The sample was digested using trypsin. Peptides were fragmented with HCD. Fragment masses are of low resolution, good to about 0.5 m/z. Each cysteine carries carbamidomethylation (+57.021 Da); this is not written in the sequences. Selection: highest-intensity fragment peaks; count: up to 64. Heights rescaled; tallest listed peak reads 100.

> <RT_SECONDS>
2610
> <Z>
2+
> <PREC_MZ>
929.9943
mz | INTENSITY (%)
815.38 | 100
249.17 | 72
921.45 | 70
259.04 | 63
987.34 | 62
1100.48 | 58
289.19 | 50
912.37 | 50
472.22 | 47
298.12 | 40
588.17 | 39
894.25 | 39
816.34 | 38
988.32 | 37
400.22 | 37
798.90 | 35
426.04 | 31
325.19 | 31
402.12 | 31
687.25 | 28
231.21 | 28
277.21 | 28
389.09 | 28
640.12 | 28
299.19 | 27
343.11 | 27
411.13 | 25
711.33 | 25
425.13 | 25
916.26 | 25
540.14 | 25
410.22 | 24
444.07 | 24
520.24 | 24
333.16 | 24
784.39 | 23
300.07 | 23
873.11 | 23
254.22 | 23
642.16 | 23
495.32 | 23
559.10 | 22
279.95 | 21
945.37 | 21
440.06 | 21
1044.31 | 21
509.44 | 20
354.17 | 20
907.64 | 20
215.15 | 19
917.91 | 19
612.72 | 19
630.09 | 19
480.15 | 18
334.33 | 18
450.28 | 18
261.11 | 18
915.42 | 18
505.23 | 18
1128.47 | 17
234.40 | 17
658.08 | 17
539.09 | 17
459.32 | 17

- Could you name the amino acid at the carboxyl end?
  It is arginine (R).

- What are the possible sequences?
  EFGKPVTIGDQVWIGGR
Certainty: 99%

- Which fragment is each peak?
  a2 (249.17); b2-H2O (259.04); b2 (277.21); y3 (289.19); y4 (402.12); b4-H2O (444.07); b5 (559.10); y5 (588.17); b6-H2O (640.12); b6 (658.08); y6 (687.25); y7 (815.38); y7 isotope (816.34); y9 (987.34); y9 isotope (988.32); b10 (1044.31); y10 (1100.48)

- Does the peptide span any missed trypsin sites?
  None.

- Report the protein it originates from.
  Probable maltose O-acetyltransferase (maa, P37515), residues 126 to 142.

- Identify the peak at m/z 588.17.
  m/z 588.17: y5, the last 5 residues (WIGGR), charge 1+.

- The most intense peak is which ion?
  Peak at m/z 815.38, assigned y7: the last 7 residues (QVWIGGR), charge 1+.